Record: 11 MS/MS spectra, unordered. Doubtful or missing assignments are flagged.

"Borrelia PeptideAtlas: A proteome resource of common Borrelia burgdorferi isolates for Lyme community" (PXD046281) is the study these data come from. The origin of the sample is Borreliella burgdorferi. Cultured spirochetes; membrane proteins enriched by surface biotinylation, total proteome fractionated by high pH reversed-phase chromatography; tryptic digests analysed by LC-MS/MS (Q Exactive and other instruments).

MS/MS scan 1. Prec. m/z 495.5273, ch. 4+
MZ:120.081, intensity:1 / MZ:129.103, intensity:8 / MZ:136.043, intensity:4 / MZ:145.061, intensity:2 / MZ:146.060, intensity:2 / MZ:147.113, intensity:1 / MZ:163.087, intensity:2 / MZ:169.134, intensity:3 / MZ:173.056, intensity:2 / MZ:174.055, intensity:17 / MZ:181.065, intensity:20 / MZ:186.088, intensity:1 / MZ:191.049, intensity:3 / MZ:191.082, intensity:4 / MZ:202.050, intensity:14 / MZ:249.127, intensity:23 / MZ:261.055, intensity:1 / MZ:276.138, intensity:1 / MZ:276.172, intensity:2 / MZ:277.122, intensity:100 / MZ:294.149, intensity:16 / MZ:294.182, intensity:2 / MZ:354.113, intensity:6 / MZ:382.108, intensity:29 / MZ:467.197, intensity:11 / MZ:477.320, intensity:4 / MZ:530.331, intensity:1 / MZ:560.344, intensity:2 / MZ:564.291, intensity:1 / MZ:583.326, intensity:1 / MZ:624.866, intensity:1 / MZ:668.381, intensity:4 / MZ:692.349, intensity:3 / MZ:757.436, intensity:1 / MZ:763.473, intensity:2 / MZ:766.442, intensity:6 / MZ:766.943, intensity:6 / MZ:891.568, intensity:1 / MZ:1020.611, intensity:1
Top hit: not identified
Precursor neutral mass: 1978.080 Da

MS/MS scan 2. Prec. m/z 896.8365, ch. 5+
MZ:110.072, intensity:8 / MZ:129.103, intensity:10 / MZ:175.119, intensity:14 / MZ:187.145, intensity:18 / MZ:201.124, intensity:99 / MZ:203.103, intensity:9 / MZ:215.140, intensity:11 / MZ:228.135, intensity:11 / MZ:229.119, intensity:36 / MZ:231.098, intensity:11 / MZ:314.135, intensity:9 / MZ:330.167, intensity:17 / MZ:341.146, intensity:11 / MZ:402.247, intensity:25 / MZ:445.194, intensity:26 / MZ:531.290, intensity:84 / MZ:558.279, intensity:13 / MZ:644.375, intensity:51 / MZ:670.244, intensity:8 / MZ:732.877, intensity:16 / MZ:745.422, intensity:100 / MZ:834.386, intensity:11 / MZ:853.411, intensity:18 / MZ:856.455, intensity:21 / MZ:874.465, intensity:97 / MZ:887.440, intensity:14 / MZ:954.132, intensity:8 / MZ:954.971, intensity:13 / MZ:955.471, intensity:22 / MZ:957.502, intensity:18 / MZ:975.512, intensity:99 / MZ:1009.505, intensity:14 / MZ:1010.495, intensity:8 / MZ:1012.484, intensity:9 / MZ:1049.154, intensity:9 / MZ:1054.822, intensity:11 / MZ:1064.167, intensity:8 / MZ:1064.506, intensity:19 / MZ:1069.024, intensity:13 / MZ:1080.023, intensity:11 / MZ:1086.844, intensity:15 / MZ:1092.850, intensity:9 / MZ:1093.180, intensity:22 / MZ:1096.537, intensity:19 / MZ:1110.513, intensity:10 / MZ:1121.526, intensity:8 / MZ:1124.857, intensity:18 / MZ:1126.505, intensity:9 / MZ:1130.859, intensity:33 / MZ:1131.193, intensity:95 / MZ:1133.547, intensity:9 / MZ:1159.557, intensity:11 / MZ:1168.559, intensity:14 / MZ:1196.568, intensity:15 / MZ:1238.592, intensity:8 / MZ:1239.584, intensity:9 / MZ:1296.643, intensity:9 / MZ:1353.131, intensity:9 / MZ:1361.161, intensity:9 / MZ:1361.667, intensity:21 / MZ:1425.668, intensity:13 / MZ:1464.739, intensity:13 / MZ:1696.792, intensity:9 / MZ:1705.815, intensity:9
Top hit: no reliable match
Precursor neutral mass: 4479.146 Da

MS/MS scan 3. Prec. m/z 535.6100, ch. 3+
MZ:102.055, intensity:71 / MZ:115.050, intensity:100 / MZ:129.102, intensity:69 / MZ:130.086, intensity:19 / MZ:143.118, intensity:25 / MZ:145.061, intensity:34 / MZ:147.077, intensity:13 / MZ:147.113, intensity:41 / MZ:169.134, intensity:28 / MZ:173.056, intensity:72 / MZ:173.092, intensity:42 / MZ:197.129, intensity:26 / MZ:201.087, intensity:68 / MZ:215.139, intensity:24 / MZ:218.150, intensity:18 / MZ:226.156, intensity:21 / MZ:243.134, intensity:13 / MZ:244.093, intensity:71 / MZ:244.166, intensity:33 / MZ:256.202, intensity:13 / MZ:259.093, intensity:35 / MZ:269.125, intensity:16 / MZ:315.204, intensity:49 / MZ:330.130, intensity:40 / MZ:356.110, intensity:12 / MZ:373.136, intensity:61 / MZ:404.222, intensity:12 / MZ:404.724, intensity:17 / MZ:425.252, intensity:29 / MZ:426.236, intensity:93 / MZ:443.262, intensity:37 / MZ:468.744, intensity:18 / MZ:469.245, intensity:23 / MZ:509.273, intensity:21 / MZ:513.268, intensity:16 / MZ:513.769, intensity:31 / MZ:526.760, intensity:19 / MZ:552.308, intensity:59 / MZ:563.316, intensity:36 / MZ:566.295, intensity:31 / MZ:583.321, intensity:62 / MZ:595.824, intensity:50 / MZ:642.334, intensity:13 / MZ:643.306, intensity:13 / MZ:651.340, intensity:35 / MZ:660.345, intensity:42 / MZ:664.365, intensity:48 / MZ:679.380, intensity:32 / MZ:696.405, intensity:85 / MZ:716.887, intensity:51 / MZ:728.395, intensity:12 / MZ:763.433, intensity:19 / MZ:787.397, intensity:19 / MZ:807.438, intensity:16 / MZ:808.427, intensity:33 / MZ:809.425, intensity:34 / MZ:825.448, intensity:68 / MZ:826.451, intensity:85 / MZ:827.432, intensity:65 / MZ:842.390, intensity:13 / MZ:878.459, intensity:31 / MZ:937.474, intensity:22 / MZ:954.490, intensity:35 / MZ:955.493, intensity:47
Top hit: [Acetyl]-EIESPKDVTSSNKK picked at isotope +1
ID confidence: 0.99
Precursor neutral mass: 1603.808 Da (M+1 peak)
Fragment annotation:
147.113  y(1)
563.316  y(5)
664.365  y(6)
763.433  y(7)
878.459  y(8)
552.308  y(10)++
595.824  y(11)++
660.345  y(12)++
716.887  y(13)++
129.102  y(1)-H2O
130.086  y(1)-NH3
651.340  y(12)-H2O++
102.055  imm E

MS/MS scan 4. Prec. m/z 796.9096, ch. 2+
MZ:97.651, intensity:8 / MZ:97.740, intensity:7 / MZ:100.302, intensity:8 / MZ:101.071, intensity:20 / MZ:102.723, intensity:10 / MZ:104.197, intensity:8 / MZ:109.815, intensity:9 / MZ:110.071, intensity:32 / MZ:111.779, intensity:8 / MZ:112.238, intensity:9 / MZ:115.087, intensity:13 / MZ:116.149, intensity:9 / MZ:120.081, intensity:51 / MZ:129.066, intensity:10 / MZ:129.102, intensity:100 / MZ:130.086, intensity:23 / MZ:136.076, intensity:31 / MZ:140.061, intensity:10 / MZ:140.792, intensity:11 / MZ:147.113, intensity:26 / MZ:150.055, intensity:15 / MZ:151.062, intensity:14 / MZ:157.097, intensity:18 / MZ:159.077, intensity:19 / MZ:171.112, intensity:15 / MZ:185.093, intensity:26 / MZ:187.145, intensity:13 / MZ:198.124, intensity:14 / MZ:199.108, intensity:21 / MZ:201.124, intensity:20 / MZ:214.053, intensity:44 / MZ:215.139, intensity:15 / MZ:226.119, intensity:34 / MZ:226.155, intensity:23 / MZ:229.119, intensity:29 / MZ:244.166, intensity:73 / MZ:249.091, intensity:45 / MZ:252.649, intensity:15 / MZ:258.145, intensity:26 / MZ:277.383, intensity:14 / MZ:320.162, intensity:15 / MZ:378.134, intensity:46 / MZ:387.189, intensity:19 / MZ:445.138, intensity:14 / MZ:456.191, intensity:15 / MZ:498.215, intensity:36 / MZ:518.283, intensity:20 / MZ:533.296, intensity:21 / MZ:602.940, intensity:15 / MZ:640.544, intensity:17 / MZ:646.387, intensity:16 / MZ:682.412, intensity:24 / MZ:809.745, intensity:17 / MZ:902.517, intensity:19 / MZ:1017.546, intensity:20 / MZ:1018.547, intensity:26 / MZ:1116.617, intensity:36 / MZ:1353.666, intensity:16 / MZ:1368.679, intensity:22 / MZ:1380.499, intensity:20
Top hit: TM[Oxidation]EVVDLVTAIEEK
ID confidence: 0.99
Precursor neutral mass: 1591.805 Da
Fragment annotation:
147.113  y(1)
518.283  y(4)
902.517  y(8)
1017.546  y(9)
1116.617  y(10)
249.091  b(2)
378.134  b(3)
129.102  y(1)-H2O
130.086  y(1)-NH3
258.145  y(2)-H2O
387.189  y(3)-H2O
185.093  b(2)-CH4SO
1018.547  y(9) 13C

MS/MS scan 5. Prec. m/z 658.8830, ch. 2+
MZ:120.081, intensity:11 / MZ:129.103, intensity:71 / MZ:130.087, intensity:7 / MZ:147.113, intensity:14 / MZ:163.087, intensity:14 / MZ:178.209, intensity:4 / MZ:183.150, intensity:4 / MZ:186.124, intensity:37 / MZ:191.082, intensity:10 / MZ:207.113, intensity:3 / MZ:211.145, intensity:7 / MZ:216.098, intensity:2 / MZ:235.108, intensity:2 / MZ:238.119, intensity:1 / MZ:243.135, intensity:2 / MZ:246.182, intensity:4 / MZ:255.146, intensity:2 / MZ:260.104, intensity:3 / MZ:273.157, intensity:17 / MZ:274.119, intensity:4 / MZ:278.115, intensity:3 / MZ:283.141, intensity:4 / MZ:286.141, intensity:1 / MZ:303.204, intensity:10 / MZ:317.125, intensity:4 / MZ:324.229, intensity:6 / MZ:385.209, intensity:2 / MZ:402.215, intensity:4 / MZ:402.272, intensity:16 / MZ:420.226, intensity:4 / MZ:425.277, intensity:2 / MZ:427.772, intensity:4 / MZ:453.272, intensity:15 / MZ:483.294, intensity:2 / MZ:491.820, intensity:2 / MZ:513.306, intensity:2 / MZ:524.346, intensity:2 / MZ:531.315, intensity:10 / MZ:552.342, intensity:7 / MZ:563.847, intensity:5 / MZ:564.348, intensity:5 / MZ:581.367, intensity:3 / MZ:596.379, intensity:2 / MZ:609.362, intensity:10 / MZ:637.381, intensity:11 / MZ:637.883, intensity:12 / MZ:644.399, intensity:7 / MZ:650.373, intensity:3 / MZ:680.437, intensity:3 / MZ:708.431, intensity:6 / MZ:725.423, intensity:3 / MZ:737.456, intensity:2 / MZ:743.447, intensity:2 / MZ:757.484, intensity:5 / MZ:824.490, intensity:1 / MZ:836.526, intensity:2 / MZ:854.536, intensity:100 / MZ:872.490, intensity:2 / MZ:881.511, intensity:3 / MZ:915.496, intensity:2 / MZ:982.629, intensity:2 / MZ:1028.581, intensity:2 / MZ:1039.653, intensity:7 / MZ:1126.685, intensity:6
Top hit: [Acetyl]-FSGKPLIEVGVK picked at isotope +1
ID confidence: 0.90
Precursor neutral mass: 1315.751 Da (M+1 peak)
Fragment annotation:
147.113  y(1)
246.182  y(2)
303.204  y(3)
402.272  y(4)
531.315  y(5)
644.399  y(6)
757.484  y(7)
854.536  y(8)
427.772  y(8)++
982.629  y(9)
491.820  y(9)++
1039.653  y(10)
1126.685  y(11)
563.847  y(11)++
129.103  y(1)-H2O
130.087  y(1)-NH3
513.306  y(5)-H2O
836.526  y(8)-H2O
183.150  internal PL-CO
186.124  internal GK
211.145  internal PL
243.135  internal IE
255.146  internal SGK-H2O
273.157  internal SGK
286.141  internal EVG
324.229  internal PLI
385.209  internal EVGV
453.272  internal PLIE
552.342  internal PLIEV
609.362  internal PLIEVG
120.081  imm F
564.348  y(11)++ 13C

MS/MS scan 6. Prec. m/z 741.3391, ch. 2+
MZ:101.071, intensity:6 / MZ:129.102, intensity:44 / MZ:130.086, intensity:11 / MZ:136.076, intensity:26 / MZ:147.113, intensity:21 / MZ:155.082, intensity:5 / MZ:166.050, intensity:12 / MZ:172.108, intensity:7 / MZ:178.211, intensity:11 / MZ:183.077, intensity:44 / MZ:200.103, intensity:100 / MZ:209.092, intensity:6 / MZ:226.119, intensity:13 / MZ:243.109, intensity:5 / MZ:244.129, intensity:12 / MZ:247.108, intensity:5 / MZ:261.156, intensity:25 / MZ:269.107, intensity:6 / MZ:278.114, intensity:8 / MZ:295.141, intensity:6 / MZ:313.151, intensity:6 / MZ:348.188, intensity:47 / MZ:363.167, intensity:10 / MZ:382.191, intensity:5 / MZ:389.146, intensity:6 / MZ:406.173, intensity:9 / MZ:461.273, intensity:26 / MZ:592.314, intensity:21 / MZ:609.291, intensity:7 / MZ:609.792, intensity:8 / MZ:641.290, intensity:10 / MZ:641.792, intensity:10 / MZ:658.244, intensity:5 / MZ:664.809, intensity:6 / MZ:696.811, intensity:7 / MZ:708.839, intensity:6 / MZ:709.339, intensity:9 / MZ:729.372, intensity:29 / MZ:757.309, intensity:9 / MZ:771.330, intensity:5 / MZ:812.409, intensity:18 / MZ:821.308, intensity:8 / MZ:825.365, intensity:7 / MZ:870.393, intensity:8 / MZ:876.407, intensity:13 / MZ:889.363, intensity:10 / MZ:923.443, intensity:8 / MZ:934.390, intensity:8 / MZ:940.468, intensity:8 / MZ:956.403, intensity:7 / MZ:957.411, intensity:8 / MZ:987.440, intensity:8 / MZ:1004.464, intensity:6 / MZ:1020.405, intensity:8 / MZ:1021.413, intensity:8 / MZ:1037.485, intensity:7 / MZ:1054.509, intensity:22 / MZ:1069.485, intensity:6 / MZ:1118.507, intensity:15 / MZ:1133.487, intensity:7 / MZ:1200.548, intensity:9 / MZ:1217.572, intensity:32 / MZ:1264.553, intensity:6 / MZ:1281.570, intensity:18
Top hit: AQYNQM[Oxidation]HMLSNK picked at isotope +1
ID confidence: 0.99
Precursor neutral mass: 1480.664 Da (M+1 peak)
Fragment annotation:
147.113  y(1)
261.156  y(2)
348.188  y(3)
461.273  y(4)
592.314  y(5)
729.372  y(6)
876.407  y(7)
1004.464  y(8)
1118.507  y(9)
1281.570  y(10)
641.290  y(10)++
200.103  b(2)
363.167  b(3)
889.363  b(7)
1020.405  b(8)
1133.487  b(9)
129.102  y(1)-H2O
130.086  y(1)-NH3
244.129  y(2)-NH3
812.409  y(7)-CH4SO
940.468  y(8)-CH4SO
987.440  y(8)-NH3
1054.509  y(9)-CH4SO
1217.572  y(10)-CH4SO
1264.553  y(10)-NH3
609.291  y(10)-CH4SO++
696.811  y(11)-NH3++
183.077  b(2)-NH3
825.365  b(7)-CH4SO
956.403  b(8)-CH4SO
1069.485  b(9)-CH4SO
172.108  a(2)
708.839  precursor-CH4SO++
243.109  internal NQ
269.107  internal HM
278.114  internal YN
382.191  internal HML
406.173  internal QYN
101.071  imm Q
136.076  imm Y
609.792  y(10)-CH4SO++ 13C
641.792  y(10)++ 13C
709.339  precursor-CH4SO++ 13C
957.411  b(8)-CH4SO 13C
1021.413  b(8) 13C

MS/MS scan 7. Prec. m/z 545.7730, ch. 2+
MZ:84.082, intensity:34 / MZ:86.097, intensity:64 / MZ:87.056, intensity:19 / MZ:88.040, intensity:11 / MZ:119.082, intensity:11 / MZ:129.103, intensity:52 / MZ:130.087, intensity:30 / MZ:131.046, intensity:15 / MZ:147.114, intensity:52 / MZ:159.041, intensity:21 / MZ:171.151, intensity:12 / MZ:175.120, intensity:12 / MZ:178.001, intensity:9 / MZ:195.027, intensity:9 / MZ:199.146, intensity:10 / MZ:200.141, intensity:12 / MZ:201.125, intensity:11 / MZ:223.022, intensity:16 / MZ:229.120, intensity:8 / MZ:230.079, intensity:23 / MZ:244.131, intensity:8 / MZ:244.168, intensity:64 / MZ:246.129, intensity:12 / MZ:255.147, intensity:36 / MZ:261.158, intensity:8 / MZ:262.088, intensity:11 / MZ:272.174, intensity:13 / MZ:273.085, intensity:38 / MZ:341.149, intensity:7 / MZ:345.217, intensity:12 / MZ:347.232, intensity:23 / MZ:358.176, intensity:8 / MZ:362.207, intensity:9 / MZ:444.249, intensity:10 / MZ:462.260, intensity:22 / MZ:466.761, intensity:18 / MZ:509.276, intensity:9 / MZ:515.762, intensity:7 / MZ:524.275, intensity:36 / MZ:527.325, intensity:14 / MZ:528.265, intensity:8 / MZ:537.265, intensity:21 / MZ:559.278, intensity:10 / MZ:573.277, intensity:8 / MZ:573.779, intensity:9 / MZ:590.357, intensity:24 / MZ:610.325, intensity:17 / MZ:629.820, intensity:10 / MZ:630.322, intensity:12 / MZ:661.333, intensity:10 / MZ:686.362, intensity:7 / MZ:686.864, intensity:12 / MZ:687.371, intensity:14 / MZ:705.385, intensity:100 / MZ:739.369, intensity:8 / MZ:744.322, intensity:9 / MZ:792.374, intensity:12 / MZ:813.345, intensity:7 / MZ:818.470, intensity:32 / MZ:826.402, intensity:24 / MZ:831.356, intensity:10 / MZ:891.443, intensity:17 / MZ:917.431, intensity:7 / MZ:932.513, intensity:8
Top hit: [Acetyl]-DNIDKDSLK picked at isotope +1
ID confidence: 0.70
Lower-ranked matches: [Acetyl]-DN[Deamidated]IDKDSLK [0.20]
A deamidated peptide is hard to tell from a heavier isotope of the unmodified one.
Precursor neutral mass: 1089.531 Da (M+1 peak)
Fragment annotation under the best match:
147.114  y(1)
347.232  y(3)
462.260  y(4)
590.357  y(5)
705.385  y(6)
818.470  y(7)
932.513  y(8)
466.761  y(8)++
129.103  y(1)-H2O
130.087  y(1)-NH3
444.249  y(4)-H2O
687.371  y(6)-H2O
84.082  imm K-NH3
86.097  imm L/I
87.056  imm N
88.040  imm D

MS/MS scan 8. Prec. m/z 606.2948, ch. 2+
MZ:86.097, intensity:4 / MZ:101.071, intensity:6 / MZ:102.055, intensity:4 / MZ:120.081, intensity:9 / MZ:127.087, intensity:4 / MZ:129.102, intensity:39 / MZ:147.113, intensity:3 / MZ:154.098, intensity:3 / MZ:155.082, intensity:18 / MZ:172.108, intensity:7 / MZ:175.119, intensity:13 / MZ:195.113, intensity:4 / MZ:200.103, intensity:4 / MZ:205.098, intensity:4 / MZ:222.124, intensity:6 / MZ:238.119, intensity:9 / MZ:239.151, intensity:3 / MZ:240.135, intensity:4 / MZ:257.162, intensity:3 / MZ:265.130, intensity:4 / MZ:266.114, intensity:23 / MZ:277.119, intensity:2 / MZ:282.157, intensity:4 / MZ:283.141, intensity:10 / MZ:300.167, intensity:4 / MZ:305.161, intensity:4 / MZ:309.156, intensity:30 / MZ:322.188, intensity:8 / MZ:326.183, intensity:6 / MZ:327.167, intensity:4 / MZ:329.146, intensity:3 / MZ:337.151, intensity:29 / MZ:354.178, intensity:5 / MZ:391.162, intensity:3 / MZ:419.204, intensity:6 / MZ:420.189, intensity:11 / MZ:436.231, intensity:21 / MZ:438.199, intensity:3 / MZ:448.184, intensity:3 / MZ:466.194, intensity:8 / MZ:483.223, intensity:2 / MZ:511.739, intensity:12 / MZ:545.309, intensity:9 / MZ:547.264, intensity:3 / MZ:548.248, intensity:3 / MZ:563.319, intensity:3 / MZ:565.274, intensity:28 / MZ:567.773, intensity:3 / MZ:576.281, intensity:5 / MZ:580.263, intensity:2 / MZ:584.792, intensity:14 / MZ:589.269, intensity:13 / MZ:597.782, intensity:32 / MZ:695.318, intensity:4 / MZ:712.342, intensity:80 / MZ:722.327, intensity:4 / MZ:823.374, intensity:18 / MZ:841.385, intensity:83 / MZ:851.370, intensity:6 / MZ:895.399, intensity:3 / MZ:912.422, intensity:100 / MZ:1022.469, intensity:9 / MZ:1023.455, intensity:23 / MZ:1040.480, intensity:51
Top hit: unassigned
Precursor neutral mass: 1210.575 Da

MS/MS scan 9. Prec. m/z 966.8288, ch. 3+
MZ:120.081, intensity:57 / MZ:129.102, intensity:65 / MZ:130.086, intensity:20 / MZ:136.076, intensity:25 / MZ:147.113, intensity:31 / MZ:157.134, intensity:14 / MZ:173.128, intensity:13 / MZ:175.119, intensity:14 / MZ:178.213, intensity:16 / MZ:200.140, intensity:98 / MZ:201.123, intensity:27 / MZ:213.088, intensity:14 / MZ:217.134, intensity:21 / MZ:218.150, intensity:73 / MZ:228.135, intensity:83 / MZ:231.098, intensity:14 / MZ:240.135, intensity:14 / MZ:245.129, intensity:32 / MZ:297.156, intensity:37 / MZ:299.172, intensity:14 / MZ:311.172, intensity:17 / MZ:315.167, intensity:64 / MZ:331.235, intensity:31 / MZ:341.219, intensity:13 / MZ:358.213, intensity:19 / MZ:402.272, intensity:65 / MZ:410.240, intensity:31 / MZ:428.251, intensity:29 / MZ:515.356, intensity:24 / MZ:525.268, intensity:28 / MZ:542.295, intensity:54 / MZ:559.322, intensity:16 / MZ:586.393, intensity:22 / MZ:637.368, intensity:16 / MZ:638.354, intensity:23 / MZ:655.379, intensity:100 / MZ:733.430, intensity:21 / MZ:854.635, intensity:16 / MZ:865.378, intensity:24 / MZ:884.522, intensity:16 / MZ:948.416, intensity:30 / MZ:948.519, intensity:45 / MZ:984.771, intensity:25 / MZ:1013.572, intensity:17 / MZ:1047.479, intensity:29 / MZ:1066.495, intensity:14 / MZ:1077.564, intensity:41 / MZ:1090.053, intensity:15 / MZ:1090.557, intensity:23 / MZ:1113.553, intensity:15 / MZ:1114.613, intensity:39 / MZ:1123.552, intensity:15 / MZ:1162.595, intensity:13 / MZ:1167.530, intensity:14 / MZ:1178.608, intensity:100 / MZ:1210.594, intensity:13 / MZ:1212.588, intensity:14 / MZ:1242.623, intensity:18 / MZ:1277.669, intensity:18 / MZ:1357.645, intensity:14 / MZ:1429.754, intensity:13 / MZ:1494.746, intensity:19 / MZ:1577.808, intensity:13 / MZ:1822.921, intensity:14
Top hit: NISLNIPFLSSAM[Oxidation]DTVTESQM[Oxidation]AIAIAK picked at isotope +1
ID confidence: 0.99
Precursor neutral mass: 2897.465 Da (M+1 peak)
Fragment annotation:
147.113  y(1)
218.150  y(2)
331.235  y(3)
402.272  y(4)
515.356  y(5)
586.393  y(6)
733.430  y(7)
948.519  y(9)
1077.564  y(10)
1178.608  y(11)
1277.669  y(12)
228.135  b(2)
315.167  b(3)
428.251  b(4)
542.295  b(5)
655.379  b(6)
129.102  y(1)-H2O
130.086  y(1)-NH3
201.123  y(2)-NH3
884.522  y(9)-CH4SO
1013.572  y(10)-CH4SO
1114.613  y(11)-CH4SO
1429.754  y(14)-CH4SO
297.156  b(3)-H2O
410.240  b(4)-H2O
525.268  b(5)-NH3
637.368  b(6)-H2O
638.354  b(6)-NH3
200.140  a(2)
213.088  internal TE-H2O
217.134  internal PF-CO
231.098  internal TE
245.129  internal PF
341.219  internal LNI
358.213  internal IPF
120.081  imm F

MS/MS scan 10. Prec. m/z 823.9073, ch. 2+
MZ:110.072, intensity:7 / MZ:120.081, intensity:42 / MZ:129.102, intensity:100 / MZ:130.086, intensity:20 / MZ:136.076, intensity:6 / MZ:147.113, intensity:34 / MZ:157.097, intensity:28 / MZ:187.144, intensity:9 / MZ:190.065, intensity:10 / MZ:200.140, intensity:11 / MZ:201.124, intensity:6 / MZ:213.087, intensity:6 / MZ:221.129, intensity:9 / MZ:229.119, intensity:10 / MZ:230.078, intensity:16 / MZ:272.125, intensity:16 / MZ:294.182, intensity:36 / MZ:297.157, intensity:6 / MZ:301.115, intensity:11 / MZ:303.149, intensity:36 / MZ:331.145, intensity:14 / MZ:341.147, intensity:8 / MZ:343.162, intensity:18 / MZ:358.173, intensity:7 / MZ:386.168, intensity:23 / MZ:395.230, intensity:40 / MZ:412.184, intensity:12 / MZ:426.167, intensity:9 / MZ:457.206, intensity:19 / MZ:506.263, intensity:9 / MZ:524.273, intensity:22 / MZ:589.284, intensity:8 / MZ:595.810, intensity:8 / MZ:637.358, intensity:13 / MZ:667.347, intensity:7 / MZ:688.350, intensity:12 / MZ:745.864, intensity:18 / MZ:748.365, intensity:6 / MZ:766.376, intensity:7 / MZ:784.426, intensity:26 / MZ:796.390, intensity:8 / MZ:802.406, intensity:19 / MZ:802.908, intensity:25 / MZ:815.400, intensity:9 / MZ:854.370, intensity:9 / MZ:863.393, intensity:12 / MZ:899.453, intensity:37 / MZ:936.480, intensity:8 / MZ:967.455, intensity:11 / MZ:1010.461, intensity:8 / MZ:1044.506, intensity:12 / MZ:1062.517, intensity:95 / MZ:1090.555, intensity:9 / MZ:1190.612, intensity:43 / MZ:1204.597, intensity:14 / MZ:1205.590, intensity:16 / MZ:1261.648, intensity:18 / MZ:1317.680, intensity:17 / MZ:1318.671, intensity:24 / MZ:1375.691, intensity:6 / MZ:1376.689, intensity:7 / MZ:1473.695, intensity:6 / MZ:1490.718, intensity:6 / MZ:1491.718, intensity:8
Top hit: [Acetyl]-IDN[Deamidated]AKYDFLETFK
ID confidence: 0.70
Lower-ranked matches: [Acetyl]-IDNAKYDFLETFK picked at isotope +1 [0.20]
A deamidated peptide is hard to tell from a heavier isotope of the unmodified one.
Precursor neutral mass: 1645.800 Da
Fragment annotation under the best match:
147.113  y(1)
294.182  y(2)
395.230  y(3)
524.273  y(4)
637.358  y(5)
784.426  y(6)
899.453  y(7)
1062.517  y(8)
1190.612  y(9)
595.810  y(9)++
1261.648  y(10)
1376.689  y(11)
1491.718  y(12)
129.102  y(1)-H2O
130.086  y(1)-NH3
506.263  y(4)-H2O
1044.506  y(8)-H2O
1473.695  y(12)-H2O
200.140  internal AK
426.167  internal YDF
120.081  imm F
136.076  imm Y

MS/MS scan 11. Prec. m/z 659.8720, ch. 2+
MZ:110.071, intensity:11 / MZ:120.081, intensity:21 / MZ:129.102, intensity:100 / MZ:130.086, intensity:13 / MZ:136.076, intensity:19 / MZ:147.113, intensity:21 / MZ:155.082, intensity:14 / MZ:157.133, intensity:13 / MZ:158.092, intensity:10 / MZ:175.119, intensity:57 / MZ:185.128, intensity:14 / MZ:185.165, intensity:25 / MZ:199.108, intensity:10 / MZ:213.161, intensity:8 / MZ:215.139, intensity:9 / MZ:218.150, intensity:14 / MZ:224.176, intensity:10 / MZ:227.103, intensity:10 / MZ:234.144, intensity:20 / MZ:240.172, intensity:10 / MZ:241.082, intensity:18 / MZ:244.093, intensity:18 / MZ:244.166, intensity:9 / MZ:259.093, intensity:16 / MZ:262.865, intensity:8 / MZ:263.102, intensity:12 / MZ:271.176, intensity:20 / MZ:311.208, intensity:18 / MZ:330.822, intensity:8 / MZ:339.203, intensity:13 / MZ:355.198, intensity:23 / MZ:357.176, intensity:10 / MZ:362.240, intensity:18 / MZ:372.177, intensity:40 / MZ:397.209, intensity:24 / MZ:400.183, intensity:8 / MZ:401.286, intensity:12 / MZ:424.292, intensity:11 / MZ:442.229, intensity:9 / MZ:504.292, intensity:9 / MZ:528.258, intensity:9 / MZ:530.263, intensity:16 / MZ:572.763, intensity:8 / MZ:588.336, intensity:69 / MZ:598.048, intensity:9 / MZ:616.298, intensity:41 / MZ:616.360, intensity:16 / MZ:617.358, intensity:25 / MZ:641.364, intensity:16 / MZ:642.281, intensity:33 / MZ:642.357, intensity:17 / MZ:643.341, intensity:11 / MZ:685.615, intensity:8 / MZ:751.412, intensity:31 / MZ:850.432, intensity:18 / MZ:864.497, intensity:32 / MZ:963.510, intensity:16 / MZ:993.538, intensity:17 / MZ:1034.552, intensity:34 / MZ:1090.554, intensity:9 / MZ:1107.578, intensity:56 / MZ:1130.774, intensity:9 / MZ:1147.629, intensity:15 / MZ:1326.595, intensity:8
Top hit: none found
Precursor neutral mass: 1317.729 Da